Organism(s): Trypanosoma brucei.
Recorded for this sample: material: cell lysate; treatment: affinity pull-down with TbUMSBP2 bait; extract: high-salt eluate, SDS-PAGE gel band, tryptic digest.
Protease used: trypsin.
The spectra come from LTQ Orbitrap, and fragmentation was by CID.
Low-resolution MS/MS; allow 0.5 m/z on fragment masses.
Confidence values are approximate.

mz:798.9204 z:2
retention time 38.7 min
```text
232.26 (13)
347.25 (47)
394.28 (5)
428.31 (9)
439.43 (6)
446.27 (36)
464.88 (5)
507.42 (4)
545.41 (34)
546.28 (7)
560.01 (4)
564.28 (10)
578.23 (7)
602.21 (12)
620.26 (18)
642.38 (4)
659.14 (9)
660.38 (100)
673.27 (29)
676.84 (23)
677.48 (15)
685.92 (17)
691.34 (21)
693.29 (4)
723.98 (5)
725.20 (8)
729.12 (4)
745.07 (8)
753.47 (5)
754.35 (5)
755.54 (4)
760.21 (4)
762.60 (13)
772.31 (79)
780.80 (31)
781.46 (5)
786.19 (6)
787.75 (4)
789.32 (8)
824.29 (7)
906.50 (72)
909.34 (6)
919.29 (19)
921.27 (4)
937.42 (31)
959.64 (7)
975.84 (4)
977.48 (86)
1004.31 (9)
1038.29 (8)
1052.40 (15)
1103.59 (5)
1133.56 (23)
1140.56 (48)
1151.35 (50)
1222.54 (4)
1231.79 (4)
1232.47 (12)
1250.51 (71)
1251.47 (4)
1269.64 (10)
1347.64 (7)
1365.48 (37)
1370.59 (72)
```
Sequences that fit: {"IITEYAVFDVVDGR": "99%"}
Precursor mass error: +4.2 ppm
Matched intensity: 82%
Source protein: Succinyl-CoA:3-ketoacid-coenzyme A transferase (Tb11.02.0290, Q386P1)
Protein positions: 443-456
Measured neutral mass: 1595.826 Da
Ions assigned: {"232.26": "y2", "347.25": "y3", "428.31": "y4-H2O", "439.43": "b4-H2O", "446.27": "y4", "545.41": "y5", "546.28": "y5 iso1", "602.21": "b5-H2O", "620.26": "b5", "642.38": "y6-H2O", "660.38": "y6", "673.27": "b6-H2O", "676.84": "y12-H2O++", "685.92": "y12++", "691.34": "b6", "772.31": "b7-H2O", "789.32": "y7-H2O", "906.50": "y8", "919.29": "b8-H2O", "937.42": "b8", "959.64": "y9-H2O", "977.48": "y9", "1052.40": "b9", "1133.56": "b10-H2O", "1140.56": "y10", "1151.35": "b10", "1232.47": "b11-H2O", "1250.51": "b11", "1269.64": "y11", "1347.64": "b12-H2O", "1365.48": "b12", "1370.59": "y12"}